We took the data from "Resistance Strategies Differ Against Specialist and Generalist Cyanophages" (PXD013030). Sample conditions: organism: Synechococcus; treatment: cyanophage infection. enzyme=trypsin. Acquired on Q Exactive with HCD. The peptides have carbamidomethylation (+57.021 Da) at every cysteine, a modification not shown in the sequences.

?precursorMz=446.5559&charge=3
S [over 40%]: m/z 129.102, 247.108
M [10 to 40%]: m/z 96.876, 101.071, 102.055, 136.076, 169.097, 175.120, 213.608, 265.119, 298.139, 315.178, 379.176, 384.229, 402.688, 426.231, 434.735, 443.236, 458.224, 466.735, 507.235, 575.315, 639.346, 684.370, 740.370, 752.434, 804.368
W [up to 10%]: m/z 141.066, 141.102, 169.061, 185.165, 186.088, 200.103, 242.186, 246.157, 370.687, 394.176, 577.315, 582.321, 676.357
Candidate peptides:
- EYIKPAEQGM[Oxidation]R, probability 99%
Chemical formula: C57H92N16O19S
Monoisotopic mass: 1336.6445 Da
Precursor error: +1.0 ppm
Observed mass: 1336.646 Da
Residues the ladder does not order: E1-I3, P5-E7, G9-M10
Annotated peaks:
y3: 379.176
y8^2: 466.735
imm(Y): 136.076
y7: 804.368
y3-CH4SO: 315.178
y7^2: 402.688
y4-CH4SO: 443.236
a1: 102.055
a2: 265.119
imm(Q): 101.071
b6-H2O: 684.370
y7-CH4SO: 740.370
y4: 507.235
y8-NH3^2: 458.224
y1: 175.120
y8-CH4SO^2: 434.735
internal-PAE: 298.139
y7-CH4SO^2: 370.687
y7-NH3^2: 394.176